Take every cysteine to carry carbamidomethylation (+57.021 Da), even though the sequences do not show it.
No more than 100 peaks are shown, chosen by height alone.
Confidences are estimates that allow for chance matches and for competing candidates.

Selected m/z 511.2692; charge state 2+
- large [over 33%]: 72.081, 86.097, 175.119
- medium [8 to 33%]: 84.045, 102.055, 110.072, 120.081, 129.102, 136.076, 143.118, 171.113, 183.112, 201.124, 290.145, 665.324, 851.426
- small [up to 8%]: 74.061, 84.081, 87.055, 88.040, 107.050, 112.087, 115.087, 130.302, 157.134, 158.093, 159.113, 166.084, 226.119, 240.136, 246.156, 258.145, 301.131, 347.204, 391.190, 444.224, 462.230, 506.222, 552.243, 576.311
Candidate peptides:
  VASVLFDDR	almost certain
PTMs: none
Chemical formula: C45H72N12O15
Monoisotopic mass: 1020.5240 Da
Error: -0.2 ppm
Matched intensity: 65%
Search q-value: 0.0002
Precursor neutral mass: 1020.524 Da
Residues whose order the peaks leave open: V1-A2, F6-D7
Ion assignments: imm(V) (72.081), imm(L/I) (86.097), imm(D) (88.040), imm(R-NH3) (112.087), imm(F) (120.081), a2 (143.118), y1-NH3 (158.093), b2 (171.113), y1 (175.119), b3-H2O (240.136), b3 (258.145), y2 (290.145), y4 (552.243), y5 (665.324), y7 (851.426)

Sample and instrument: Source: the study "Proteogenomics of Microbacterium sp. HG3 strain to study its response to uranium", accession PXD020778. Sample: Microbacterium sp. Sample conditions: strain: HG3. Proteins were proteolysed with trypsin. MS used: Q Exactive HF.